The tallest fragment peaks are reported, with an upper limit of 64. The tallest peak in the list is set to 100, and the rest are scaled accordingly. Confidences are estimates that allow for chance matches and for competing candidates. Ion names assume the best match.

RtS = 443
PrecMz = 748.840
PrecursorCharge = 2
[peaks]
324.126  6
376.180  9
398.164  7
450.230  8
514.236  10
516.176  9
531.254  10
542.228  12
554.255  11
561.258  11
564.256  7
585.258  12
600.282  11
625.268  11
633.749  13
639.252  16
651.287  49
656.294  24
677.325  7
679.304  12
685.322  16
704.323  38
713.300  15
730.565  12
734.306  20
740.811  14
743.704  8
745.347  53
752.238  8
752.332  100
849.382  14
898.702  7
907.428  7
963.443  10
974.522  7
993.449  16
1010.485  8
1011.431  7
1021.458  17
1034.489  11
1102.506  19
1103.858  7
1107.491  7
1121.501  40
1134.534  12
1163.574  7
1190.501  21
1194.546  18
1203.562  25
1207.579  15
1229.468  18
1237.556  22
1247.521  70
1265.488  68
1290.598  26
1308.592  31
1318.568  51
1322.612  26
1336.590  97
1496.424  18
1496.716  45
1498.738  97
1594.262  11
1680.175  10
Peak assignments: {"376.18": "y5", "450.23": "int GKYT", "561.26": "y7", "651.29": "b6", "704.32": "b15(2+)", "745.35": "y9", "752.33": "b7", "849.38": "b8", "993.45": "b10", "1121.50": "b11", "1190.50": "b12-H2O", "1194.55": "y13", "1247.52": "b13-H2O", "1308.59": "a14", "1318.57": "b14-H2O", "1322.61": "y14", "1336.59": "b14"}
Match: ACQGKYTPSGQSGAAA (0.99)
PTMs: none
Formula: C61H97N19O23S
Share of listed intensity explained: 47%
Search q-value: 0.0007
Neutral mass: 1495.665 Da
Order not shown by the fragments: A1-C2, G4-Y6, S12-A14

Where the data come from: The sample was prepared from Mus musculus. No protease step here; the peptides were measured undigested. Recorded on timsTOF Pro.